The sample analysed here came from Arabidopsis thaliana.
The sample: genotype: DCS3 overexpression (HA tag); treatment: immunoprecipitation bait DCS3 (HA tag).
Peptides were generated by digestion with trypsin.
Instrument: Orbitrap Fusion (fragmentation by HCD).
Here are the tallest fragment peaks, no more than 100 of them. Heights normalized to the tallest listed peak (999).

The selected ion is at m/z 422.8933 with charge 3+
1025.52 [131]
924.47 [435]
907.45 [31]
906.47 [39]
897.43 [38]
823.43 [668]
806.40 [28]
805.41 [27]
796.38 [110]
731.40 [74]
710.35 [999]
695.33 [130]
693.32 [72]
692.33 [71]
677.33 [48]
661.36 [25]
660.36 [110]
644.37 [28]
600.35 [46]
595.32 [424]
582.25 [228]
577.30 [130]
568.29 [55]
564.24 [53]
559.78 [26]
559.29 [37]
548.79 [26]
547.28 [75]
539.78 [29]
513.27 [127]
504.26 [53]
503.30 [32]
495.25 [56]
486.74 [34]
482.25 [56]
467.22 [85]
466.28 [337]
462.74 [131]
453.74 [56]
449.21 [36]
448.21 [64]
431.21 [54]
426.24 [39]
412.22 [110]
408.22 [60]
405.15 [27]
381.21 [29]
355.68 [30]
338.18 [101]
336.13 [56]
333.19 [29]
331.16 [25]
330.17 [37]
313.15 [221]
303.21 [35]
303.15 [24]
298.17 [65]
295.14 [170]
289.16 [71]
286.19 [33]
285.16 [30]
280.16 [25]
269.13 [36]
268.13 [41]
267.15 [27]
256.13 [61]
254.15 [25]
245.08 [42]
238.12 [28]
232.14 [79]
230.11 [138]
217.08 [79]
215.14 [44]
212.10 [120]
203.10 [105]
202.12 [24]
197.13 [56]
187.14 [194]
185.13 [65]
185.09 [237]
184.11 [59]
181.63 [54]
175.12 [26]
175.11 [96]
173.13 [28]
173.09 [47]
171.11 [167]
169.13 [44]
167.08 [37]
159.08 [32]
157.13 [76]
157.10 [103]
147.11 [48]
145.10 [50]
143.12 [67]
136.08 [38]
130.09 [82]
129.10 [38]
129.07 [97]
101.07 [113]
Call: IGATTLDEYRK
Assignment confidence: 0.50
Not ruled out: IGATTIDEYRK, probability 0.50
These differ only by I and L, which have the same mass.
Neutral mass: 1265.658 Da
Ion assignments under the best match:
101.07 int. GA-CO
129.07 int. GA
129.10 y1-H2O
130.09 y1-NH3
136.08 imm. Y
143.12 a2
145.10 int. AT-CO
147.11 y1
171.11 b2
173.09 int. AT
175.11 int. TT-CO
185.09 int. TT-H2O
187.14 int. TL-CO
197.13 int. TL-H2O
203.10 int. TT
212.10 int. GAT-H2O
215.14 int. TL
217.08 int. DE-CO
230.11 int. GAT
245.08 int. DE
286.19 y2-NH3
289.16 y4-H2O²⁺
303.21 y2
330.17 int. TLD
331.16 int. GATT
355.68 y5²⁺
412.22 y6²⁺
426.24 b5-H2O
449.21 int. EYR
453.74 y7-H2O²⁺
462.74 y7²⁺
466.28 y3
504.26 y8-H2O²⁺
513.27 y8²⁺
539.78 y9-H2O²⁺
548.79 y9²⁺
564.24 int. DEYR
568.29 y10-H2O²⁺
577.30 y10²⁺
595.32 y4
692.33 y5-H2O
693.32 y5-NH3
710.35 y5
805.41 y6-H2O
806.40 y6-NH3
823.43 y6
906.47 y7-H2O
907.45 y7-NH3
924.47 y7
1025.52 y8